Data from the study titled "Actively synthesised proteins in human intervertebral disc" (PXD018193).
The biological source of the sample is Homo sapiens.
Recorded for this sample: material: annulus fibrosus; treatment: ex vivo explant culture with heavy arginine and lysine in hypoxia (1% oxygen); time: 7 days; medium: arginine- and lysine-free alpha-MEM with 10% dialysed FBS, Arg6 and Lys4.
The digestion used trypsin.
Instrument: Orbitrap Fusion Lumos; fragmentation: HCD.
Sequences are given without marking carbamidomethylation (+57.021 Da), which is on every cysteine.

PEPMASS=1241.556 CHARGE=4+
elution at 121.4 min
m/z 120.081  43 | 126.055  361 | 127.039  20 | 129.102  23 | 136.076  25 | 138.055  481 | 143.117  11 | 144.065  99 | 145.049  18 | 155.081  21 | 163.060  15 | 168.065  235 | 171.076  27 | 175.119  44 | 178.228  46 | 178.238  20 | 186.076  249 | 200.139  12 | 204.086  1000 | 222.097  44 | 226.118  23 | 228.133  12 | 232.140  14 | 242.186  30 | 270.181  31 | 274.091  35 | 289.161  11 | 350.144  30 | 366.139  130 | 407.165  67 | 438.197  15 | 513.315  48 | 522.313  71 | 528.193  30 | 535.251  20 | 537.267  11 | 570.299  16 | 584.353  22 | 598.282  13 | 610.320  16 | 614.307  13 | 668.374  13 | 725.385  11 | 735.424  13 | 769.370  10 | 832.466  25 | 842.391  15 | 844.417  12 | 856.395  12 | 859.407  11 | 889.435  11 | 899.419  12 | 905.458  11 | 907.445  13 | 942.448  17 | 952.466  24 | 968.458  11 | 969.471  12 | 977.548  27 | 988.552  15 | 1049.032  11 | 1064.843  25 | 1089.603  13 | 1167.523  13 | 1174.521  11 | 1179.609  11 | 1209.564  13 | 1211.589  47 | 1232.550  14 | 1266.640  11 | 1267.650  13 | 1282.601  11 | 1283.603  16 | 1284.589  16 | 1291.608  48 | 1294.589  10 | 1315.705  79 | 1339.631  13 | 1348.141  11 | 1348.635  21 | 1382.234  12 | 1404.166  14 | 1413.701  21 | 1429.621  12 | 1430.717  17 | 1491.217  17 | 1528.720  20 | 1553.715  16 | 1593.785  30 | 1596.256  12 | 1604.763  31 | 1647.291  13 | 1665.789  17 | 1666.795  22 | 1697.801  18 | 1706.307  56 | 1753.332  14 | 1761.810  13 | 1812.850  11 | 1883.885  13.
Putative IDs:
  INGTQICPNDLVAFHDFSSDLENVPHLR carrying about 1753 Da of N-glycan of unsettled composition, taking the precursor as the M+2 isotope peak	fairly high
Neutral mass: 4962.195 Da
Peak labels: HexNAc oxonium = 204.09, HexNAc fragment oxonium = 138.06, HexNAc-H2O oxonium = 186.08, HexNAc-2H2O oxonium = 168.07, HexHexNAc oxonium = 366.14, HexNAc fragment oxonium = 144.07, y4 = 522.31, Y1++ = 1706.31, y22++ = 1291.61, y21++ = 1211.59, y1 = 175.12, immonium F = 120.08, Y0++ = 1604.76, Hex2HexNAc oxonium = 528.19, y8 = 977.55, y14 isotope = 1666.80, y12 = 1413.70, y23++ isotope = 1348.64, y13 = 1528.72, y26++ = 1491.22, y14 = 1665.79, y16++ = 942.45, b6-NH3 = 610.32, y16 = 1883.89, y23-NH3++ = 1339.63, y6 = 735.42, y11 isotope = 1267.65, b11-NH3 = 1209.56, a2 = 200.14, b2 = 228.13, y10 = 1179.61, y11 = 1266.64, y22-H2O++ = 1282.60, y23++ = 1348.14, y15 = 1812.85, b7-H2O = 769.37, b23++ = 1294.59